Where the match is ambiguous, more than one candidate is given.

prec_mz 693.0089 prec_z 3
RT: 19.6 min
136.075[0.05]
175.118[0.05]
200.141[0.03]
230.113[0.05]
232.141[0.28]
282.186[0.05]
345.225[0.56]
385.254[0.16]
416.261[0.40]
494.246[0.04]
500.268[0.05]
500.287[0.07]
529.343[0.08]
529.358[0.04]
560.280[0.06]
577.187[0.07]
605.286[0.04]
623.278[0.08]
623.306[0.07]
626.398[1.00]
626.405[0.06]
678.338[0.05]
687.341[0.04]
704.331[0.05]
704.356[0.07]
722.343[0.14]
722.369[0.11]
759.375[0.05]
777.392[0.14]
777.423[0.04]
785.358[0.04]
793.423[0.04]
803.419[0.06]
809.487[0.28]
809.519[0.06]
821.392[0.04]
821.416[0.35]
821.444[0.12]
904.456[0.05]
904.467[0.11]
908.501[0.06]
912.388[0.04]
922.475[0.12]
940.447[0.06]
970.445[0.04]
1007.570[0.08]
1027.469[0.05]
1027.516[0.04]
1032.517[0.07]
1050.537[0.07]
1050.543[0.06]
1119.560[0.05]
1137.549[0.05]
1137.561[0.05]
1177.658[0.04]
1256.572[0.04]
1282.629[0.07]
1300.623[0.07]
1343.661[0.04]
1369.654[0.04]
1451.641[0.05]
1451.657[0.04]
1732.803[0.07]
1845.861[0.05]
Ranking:
#1 ANAQHTVVTQSYC[Trioxidation]PLALGR	90%
Elemental formula: C87H141N27O30S; Monoisotopic mass: 2076.0058 Da; Mass error: -0.5 ppm; Explained intensity: 70%; Precursor neutral mass: 2076.005 Da; Stretches of unproven order: A1-T6
Fragment assignments: y6 = 626.398, y3 = 345.225, y4 = 416.261, b8 = 821.416, y2 = 232.141, y7 = 777.392, b9 = 922.475, b7 = 722.369, b9-18 = 904.467, y5 = 529.343, b6 = 623.278, b12 = 1300.623, b10-18 = 1032.517, b10 = 1050.537, b7-18 = 704.356, b16 = 1732.803, b12-18 = 1282.629, b11-18^2 = 560.280, b8-18 = 803.419, y8 = 940.447, y10-18 = 1137.549, y9 = 1027.469, immonium Y = 136.075, b17 = 1845.861, b13 = 1451.641, y1 = 175.118, y12^2 = 678.338, b11 = 1137.561, PLA internal = 282.186, b11-18 = 1119.560, TQ internal = 230.113, a8 = 793.423, y11 = 1256.572, parent-17^3 = 687.341, b6-18 = 605.286

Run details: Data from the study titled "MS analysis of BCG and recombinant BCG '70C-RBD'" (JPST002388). Experimental condition: organism: Mycobacterium bovis BCG; medium: Sauton medium; extract: SDS-PAGE gel band, in-gel trypsin digest. The peptides result from digestion with trypsin. Analysis was carried out on TripleTOF 5600.